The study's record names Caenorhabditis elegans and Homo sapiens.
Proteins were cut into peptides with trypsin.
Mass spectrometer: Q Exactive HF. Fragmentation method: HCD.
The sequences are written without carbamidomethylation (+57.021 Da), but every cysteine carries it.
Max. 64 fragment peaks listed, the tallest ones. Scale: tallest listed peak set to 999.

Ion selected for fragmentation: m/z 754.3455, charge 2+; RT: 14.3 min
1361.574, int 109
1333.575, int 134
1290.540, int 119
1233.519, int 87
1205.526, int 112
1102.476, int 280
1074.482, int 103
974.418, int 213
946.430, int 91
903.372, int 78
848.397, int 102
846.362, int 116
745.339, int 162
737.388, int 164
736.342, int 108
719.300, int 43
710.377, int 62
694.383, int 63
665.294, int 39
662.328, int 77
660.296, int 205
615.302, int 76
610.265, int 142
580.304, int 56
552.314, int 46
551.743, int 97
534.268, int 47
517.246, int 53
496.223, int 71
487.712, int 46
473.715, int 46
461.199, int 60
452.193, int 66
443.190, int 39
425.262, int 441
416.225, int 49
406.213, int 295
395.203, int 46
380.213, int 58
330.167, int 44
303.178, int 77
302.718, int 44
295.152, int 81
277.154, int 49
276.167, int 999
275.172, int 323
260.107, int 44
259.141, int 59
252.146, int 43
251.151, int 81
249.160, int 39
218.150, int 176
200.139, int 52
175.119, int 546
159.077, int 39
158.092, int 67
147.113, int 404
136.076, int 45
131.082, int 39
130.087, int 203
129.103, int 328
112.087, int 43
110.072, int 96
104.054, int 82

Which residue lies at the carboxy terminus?
The residue is lysine (K).

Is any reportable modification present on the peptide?
None to report.

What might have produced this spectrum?
ASTREDGEGAQMGAK (0.99)

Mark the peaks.
147.113 [y1], 218.150 [y2], 275.172 [y3], 406.213 [y4], 534.268 [y5], 662.328 [y7], 848.397 [y9], 159.077 [b2], 416.225 [b4], 660.296 [b6], 846.362 [b8], 903.372 [b9], 452.193 [b9^2+], 974.418 [b10], 487.712 [b10^2+], 1102.476 [b11], 551.743 [b11^2+], 1233.519 [b12], 1290.540 [b13], 1361.574 [b14], 129.103 [y1-H2O], 130.087 [y1-NH3], 200.139 [y2-H2O], 517.246 [y5-NH3], 443.190 [b9-H2O^2+], 131.082 [a2], 1074.482 [a11], 1205.526 [a12], 1333.575 [a14], 745.339 [precursor-H2O^2+], 260.107 [int. QM], 104.054 [M immonium], 112.087 [R-NH3 immonium]

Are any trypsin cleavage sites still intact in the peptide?
Number missed: 1, directly after R4.

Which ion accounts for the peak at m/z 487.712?
Identity of m/z 487.712: b10^2+ - the first 10 residues (ASTREDGEGA), charge 2+.